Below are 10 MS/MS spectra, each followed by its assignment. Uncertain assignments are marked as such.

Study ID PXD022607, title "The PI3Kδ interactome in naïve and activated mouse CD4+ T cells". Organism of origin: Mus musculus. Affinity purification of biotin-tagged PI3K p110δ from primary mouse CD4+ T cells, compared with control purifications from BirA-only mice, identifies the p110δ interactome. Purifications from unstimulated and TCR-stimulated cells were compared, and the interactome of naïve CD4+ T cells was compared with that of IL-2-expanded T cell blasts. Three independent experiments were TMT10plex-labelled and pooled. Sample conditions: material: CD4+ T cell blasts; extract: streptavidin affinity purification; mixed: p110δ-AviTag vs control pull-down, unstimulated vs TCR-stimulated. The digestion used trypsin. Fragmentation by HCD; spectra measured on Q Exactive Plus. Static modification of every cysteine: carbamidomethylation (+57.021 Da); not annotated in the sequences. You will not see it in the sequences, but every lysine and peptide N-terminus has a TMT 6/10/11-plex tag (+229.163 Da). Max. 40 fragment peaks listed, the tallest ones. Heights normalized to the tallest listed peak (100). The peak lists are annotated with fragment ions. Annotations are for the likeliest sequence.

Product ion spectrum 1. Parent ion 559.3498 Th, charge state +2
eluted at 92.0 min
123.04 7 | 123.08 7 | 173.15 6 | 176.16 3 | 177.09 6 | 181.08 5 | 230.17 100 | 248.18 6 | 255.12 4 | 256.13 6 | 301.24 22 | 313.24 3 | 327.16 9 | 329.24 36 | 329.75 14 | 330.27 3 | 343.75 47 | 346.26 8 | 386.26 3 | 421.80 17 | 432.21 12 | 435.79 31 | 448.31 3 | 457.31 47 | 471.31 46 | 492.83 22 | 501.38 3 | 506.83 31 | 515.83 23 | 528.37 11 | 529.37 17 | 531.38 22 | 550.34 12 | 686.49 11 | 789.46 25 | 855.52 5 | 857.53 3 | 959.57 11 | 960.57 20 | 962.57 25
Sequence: no reliable match

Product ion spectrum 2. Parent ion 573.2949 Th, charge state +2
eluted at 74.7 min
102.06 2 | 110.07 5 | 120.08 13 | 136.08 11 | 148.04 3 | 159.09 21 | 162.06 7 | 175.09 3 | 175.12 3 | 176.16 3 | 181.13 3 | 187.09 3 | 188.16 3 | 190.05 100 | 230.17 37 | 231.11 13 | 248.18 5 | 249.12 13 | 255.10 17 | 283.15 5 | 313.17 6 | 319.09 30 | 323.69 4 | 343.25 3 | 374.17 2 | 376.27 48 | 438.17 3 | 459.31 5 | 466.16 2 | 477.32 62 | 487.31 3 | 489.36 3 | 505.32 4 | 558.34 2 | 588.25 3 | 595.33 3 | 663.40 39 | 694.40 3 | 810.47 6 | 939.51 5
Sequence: no reliable match

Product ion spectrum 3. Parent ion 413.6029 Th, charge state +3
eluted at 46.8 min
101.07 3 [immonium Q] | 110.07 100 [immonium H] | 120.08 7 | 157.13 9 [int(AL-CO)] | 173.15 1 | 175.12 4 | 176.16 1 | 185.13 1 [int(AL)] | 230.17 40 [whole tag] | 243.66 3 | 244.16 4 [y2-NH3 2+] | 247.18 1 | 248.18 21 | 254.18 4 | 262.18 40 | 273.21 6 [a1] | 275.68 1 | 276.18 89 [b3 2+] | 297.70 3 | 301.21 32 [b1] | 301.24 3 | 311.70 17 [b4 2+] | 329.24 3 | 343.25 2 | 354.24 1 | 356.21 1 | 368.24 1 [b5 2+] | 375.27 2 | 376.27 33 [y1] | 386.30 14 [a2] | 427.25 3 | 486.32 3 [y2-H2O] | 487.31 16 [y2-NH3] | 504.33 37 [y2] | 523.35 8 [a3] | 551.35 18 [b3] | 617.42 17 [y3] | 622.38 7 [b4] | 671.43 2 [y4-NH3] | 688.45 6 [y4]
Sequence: ALHALQK
Confidence in the match: 80%
Other contenders: none in contention

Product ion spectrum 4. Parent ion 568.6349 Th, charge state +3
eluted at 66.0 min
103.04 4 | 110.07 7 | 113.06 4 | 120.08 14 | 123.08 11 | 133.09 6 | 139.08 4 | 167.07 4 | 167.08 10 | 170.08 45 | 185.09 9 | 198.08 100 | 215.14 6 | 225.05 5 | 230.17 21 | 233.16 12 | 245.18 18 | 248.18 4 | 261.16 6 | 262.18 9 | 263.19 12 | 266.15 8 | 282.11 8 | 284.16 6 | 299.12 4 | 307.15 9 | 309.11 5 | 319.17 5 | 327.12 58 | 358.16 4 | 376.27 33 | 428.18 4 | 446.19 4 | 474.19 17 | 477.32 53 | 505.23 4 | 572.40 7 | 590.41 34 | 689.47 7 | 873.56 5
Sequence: unknown

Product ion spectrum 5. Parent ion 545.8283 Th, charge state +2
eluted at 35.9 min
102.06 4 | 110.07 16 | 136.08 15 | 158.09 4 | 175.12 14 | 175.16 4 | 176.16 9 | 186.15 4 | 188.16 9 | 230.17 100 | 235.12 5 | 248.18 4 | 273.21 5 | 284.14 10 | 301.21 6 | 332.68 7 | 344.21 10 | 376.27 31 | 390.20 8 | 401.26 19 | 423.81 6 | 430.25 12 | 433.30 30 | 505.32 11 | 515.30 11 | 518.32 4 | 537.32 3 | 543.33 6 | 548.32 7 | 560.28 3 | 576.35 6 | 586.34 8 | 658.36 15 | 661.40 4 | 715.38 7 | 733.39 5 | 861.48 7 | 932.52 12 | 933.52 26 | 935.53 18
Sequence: no peptide assigned

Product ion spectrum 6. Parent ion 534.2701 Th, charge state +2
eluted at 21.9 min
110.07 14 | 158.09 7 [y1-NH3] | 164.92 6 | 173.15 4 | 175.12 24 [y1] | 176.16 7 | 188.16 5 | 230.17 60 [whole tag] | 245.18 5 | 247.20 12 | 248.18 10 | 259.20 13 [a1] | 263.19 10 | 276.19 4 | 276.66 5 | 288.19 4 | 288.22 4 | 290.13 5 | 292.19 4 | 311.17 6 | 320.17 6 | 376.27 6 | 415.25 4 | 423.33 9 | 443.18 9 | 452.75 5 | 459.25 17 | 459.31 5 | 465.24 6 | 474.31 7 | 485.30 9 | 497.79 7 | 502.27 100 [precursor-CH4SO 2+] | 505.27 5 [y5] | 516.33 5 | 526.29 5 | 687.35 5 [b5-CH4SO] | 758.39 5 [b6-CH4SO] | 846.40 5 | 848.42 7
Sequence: GM(ox)ESTAAR
Confidence in the match: 55%
Other contenders: none in contention

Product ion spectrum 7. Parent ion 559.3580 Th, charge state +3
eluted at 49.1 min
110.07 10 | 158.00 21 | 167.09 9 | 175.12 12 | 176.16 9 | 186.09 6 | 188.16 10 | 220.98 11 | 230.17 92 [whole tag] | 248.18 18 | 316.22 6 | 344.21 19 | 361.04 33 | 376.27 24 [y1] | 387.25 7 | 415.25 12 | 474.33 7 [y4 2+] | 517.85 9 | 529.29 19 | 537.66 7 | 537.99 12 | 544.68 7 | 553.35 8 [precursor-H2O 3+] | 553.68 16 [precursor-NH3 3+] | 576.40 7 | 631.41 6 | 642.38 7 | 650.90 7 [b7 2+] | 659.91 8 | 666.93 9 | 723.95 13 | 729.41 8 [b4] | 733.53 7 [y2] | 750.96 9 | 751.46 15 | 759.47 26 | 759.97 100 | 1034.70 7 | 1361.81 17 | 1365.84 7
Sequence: REVDTIKK
Confidence in the match: 55%
Other contenders: none in contention

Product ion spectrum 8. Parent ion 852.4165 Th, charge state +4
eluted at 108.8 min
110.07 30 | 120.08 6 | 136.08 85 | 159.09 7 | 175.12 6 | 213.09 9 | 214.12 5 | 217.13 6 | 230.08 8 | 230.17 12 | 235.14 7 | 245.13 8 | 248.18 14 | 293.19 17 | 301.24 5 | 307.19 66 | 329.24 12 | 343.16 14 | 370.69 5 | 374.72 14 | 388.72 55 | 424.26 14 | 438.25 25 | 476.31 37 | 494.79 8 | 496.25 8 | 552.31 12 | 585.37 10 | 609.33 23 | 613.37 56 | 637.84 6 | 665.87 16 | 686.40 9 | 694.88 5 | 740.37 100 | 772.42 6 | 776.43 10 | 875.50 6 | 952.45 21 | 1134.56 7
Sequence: unassigned

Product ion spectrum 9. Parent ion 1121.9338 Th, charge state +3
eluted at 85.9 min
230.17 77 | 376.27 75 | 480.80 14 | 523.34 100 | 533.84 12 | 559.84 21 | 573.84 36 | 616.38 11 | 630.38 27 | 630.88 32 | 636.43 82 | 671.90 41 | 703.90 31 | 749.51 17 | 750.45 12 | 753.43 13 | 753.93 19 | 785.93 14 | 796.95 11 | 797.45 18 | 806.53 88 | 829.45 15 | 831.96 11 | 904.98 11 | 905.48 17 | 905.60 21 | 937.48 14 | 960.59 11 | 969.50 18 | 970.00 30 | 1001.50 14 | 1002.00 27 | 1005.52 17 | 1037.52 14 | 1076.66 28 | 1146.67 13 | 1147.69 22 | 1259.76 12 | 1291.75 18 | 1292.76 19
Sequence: unassigned

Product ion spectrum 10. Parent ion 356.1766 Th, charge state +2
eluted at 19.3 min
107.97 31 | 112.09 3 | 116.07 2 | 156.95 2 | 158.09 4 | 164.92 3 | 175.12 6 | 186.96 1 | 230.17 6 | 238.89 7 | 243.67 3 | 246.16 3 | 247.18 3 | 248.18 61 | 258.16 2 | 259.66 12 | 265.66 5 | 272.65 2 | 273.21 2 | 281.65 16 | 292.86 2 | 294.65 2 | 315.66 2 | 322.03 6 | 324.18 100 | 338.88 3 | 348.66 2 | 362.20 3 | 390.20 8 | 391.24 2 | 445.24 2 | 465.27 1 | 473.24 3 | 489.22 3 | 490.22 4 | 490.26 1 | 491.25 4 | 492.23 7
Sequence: no peptide assigned